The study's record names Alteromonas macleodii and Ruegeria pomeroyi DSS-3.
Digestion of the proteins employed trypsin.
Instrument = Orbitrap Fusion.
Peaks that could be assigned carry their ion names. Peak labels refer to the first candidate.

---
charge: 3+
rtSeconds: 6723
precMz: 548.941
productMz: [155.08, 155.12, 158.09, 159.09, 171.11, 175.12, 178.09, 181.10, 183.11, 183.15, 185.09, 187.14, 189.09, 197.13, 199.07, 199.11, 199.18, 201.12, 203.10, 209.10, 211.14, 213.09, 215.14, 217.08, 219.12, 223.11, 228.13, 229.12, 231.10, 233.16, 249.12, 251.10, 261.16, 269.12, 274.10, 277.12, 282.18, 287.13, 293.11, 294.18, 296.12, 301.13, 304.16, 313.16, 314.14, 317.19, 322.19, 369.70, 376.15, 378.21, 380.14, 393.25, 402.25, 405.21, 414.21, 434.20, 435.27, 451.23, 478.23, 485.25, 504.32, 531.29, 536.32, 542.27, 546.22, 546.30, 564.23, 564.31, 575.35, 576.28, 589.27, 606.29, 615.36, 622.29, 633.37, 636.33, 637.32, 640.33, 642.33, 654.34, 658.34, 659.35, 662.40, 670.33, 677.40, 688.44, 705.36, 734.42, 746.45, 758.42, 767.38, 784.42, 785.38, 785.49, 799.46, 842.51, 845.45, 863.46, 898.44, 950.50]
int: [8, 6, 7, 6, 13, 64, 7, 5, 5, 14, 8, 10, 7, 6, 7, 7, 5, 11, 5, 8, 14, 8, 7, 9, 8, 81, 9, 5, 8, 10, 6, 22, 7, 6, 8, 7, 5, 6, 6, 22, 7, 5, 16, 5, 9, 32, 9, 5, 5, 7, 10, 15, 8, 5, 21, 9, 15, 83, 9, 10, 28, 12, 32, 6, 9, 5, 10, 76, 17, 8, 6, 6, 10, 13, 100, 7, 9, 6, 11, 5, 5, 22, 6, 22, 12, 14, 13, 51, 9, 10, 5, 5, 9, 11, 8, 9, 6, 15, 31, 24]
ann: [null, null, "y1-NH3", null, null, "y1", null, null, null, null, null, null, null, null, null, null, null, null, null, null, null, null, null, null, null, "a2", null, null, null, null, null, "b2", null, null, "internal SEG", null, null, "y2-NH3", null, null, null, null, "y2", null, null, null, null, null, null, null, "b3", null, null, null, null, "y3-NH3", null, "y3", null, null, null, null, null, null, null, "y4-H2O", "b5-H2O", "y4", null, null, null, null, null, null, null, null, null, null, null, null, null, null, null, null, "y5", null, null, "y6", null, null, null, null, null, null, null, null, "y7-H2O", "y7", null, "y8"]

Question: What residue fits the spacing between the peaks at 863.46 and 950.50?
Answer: The gap is 87.04, which matches serine (S), residue mass 87.03.

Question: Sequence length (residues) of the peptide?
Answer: A total of 14 residues.

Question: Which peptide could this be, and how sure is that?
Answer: SYETTLSEGLLFER
Confidence: 99%
Further peaks fit a co-eluting peptide: LYHAGQLDLPTLFR, 3+, precursor 548.63. Ions: y2 322.19, b3 414.21, y3 435.27, b4 485.25, y4 536.32, y5 633.37, b6 670.33, y6 746.45, b8 898.44